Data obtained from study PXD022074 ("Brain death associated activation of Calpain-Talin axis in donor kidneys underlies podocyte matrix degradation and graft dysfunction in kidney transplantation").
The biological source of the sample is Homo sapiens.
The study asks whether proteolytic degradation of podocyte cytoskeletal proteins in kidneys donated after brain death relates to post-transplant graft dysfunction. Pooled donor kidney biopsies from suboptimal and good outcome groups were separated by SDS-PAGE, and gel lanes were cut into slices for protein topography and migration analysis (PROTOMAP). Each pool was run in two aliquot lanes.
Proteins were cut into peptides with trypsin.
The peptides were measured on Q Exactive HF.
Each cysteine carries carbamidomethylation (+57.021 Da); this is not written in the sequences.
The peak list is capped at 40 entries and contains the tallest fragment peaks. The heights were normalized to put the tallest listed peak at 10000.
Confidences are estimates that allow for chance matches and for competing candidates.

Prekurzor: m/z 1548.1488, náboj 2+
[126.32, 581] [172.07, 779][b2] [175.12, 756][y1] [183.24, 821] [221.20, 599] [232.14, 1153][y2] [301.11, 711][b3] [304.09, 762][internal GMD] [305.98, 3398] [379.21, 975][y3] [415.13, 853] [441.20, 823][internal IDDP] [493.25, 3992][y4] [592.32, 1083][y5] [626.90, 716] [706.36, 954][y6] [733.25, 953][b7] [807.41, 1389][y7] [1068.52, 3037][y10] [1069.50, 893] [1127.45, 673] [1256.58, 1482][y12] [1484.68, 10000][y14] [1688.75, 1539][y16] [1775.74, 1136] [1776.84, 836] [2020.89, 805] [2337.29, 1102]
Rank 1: NGEEGMDIDDPFSGFPMGMGGFTNVNFGR (very high)
Monoisotopic mass: 3094.2895 Da
Precursor error: -2.1 ppm
Explained intensity: 71%
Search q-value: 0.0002
Species: Homo sapiens
Precursor neutral mass: 3094.283 Da